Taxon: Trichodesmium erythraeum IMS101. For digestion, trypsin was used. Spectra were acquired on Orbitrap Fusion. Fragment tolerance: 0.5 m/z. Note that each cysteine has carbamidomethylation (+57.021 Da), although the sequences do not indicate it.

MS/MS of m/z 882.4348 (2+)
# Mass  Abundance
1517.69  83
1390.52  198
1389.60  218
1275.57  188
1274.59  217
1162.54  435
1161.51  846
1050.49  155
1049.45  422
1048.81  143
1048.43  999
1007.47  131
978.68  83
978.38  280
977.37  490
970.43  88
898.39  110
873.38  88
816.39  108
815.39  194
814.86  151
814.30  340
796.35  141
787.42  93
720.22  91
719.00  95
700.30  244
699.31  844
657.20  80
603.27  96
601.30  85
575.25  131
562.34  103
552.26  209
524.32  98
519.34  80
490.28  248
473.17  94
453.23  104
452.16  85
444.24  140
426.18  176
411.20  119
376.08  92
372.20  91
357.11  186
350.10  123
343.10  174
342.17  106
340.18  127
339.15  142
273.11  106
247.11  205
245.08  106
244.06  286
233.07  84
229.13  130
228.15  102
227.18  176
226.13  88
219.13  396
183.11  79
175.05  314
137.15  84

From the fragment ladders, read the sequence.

The precursor is at m/z 882.4348, its charge is 2+, and its neutral mass is 1762.855 Da.

Here is the y series, read from the C-terminus and starting from water plus a proton (19.018):
y1 175.05: +156.03 = R
y? 552.26: +377.21 = an open gap
y? 699.31: +147.05 = F
y? 814.30: +114.99 = D
y? 977.37: +163.07 = Y
y? 1048.43: +71.06 = A
y? 1161.51: +113.08 = L/I
y? 1274.59: +113.08 = L/I
y? 1389.60: +115.01 = D
y? 1517.69: +128.09 = K/Q
Interval from the last y ion to the full peptide (MH+): 246.17 = possibly D + M, or F + V, or M(+15.99) + V (order not shown)

b ladder, read from the N-terminal end, beginning with a proton (1.007):
b2 247.11: +246.10 = possibly D + M, or F + V, or M(+15.99) + V (order not shown)
b4 490.28: +243.17 = possibly D + K/Q, or E + N, or G + W, or R + S (order not shown)
b5 603.27: +112.99 = L/I
b7 787.42: +184.15 = possibly A + L/I, or P + S (order not shown)

From these steps alone: {246.10}(K/Q)DLLAYDF{377.21}R. Any L could be I.

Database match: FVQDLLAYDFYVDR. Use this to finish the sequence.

The gap of 246.10 is FV, calculated 246.137.
The gap of 377.21 is YVD, calculated 377.159.
Total: 1762.857 Da calculated, 1762.855 Da from the precursor.

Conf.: 99%
Annotated peaks: 175.05 -> y1 | 219.13 -> a2 | 229.13 -> b2-H2O | 247.11 -> b2 | 273.11 -> y2-NH3 | 357.11 -> b3-H2O | 372.20 -> y3-NH3 | 473.17 -> b4-NH3 | 490.28 -> b4 | 552.26 -> y4 | 575.25 -> a5 | 603.27 -> b5 | 699.31 -> y5 | 700.30 -> y5 iso1 | 787.42 -> b7 | 796.35 -> y6-H2O | 814.30 -> y6 | 873.38 -> prec-H2O 2+ | 977.37 -> y7 | 978.38 -> y7 iso1 | 1048.43 -> y8 | 1161.51 -> y9 | 1162.54 -> y9 iso1 | 1274.59 -> y10 | 1275.57 -> y10 iso1 | 1389.60 -> y11 | 1390.52 -> y11 iso1 | 1517.69 -> y12